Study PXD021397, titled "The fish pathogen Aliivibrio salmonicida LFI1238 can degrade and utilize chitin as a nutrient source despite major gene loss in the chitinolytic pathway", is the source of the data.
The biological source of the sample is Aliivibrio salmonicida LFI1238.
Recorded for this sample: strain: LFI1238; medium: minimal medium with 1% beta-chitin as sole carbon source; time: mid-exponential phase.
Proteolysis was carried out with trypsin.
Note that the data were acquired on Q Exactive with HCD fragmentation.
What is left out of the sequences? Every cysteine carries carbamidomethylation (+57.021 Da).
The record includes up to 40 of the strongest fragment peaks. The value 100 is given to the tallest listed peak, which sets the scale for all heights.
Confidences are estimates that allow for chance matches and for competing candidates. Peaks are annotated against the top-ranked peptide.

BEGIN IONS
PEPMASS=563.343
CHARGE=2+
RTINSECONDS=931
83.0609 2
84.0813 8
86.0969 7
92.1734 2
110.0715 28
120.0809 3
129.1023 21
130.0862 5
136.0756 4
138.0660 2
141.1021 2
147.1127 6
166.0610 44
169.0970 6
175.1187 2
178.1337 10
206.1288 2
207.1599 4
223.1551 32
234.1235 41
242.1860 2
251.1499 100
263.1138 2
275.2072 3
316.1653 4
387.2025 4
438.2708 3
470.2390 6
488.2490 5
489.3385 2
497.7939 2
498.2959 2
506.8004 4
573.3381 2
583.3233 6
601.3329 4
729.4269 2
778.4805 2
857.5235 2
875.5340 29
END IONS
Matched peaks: 147.1127 = y1; 275.2072 = y2; 489.3385 = y4; 778.4805 = y7; 875.5340 = y8; 438.2708 = y8(2+); 506.8004 = y9(2+); 251.1499 = b2; 129.1023 = y1-H2O; 130.0862 = y1-NH3; 857.5235 = y8-H2O; 497.7939 = y9-H2O(2+); 223.1551 = a2; 141.1021 = PA-CO internal; 169.0970 = PA internal; 242.1860 = LK internal; 316.1653 = PAF internal; 387.2025 = PAFA internal; 488.2490 = PAFAT internal; 601.3329 = PAFATL internal; 84.0813 = immonium K-NH3; 86.0969 = immonium L/I; 110.0715 = immonium H; 120.0809 = immonium F; 498.2959 = y9-H2O(2+) 13C
Suggested sequence: LHPAFATLKK
How sure: 99%
Formula: C54H88N14O12
Theoretical neutral mass: 1124.6706 Da
Intensity explained: 68%
Bonds covered: 6 of 9
From protein: Exported protein (VSAL_I0356, B6EL36)
Species: Aliivibrio salmonicida